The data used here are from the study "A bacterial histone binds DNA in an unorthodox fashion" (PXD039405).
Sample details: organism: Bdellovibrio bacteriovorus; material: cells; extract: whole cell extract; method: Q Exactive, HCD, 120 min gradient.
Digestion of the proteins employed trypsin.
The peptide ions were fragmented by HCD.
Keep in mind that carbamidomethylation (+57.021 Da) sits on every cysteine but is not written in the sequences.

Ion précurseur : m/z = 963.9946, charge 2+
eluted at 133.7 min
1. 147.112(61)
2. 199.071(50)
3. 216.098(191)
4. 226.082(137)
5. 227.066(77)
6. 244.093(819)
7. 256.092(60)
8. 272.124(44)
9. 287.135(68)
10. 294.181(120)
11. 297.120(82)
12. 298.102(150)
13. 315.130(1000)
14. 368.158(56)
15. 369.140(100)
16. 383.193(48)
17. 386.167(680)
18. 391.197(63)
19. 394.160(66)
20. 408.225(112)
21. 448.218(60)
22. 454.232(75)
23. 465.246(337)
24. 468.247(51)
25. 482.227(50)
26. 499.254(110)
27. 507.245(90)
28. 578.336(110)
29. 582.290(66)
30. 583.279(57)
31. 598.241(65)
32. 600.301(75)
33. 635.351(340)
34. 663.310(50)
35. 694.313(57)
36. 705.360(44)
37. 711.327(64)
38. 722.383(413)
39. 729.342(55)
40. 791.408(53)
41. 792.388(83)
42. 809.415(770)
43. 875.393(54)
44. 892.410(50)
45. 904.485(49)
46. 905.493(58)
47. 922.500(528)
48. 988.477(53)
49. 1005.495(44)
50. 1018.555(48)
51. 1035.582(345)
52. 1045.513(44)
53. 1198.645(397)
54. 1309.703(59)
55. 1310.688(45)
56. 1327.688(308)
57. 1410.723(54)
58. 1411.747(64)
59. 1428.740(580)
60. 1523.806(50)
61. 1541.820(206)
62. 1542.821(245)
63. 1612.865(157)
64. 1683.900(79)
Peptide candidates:
  NEAALTEYLLSSGLGNFK, probability 99%
Modified residues: none
Formula: C86H135N21O29
Calculated monoisotopic mass: 1925.9735 Da
Cleavages seen: 16 of 17
Source protein: DNA gyrase subunit B (gyrB, Q6MRR8)
Precursor neutral mass: 1925.975 Da
Fragment ions:
- 147.112: y(1)
- 294.181: y(2)
- 408.225: y(3)
- 465.246: y(4)
- 578.336: y(5)
- 635.351: y(6)
- 722.383: y(7)
- 809.415: y(8)
- 922.500: y(9)
- 1035.582: y(10)
- 1198.645: y(11)
- 1327.688: y(12)
- 1428.740: y(13)
- 1541.820: y(14)
- 1612.865: y(15)
- 1683.900: y(16)
- 244.093: b(2)
- 315.130: b(3)
- 386.167: b(4)
- 499.254: b(5)
- 600.301: b(6)
- 729.342: b(7)
- 892.410: b(8)
- 1005.495: b(9)
- 391.197: y(3)-NH3
- 448.218: y(4)-NH3
- 705.360: y(7)-NH3
- 791.408: y(8)-H2O
- 792.388: y(8)-NH3
- 904.485: y(9)-H2O
- 1018.555: y(10)-NH3
- 1410.723: y(13)-H2O
- 1523.806: y(14)-H2O
- 226.082: b(2)-H2O
- 227.066: b(2)-NH3
- 297.120: b(3)-H2O
- 298.102: b(3)-NH3
- 368.158: b(4)-H2O
- 369.140: b(4)-NH3
- 482.227: b(5)-NH3
- 582.290: b(6)-H2O
- 583.279: b(6)-NH3
- 711.327: b(7)-H2O
- 216.098: a(2)
- 287.135: a(3)
- 272.124: int(EAA)
- 394.160: int(TEY)
- 507.245: int(LTEY)
- 1542.821: y(14) iso1